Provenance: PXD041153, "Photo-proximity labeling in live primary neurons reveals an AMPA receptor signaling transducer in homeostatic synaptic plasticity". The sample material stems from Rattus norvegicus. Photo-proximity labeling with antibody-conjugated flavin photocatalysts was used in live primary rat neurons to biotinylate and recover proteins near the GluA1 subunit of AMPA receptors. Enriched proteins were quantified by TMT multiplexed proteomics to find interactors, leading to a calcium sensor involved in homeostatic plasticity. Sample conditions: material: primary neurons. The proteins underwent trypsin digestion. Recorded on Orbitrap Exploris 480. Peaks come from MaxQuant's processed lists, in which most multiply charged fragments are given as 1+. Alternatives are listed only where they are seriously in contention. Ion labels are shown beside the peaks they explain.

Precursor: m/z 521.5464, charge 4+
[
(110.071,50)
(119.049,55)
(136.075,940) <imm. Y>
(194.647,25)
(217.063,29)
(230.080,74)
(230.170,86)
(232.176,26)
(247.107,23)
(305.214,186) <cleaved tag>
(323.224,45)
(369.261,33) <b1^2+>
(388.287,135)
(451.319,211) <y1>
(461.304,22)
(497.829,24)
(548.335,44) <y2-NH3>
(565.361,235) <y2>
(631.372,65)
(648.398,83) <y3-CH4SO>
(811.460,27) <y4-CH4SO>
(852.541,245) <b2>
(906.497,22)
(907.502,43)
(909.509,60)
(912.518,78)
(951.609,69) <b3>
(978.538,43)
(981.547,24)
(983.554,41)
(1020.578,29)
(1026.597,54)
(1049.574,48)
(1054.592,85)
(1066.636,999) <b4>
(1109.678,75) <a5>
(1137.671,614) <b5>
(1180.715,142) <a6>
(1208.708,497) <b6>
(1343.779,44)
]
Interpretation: (+304.21)-K(+304.21)DVDAAYM(+15.99)NK(+304.21)
Chance of being right: 99%
Explained intensity: 78%
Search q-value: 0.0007
Precursor neutral mass: 2082.156 Da
Residues the ladder does not order: Y7-M8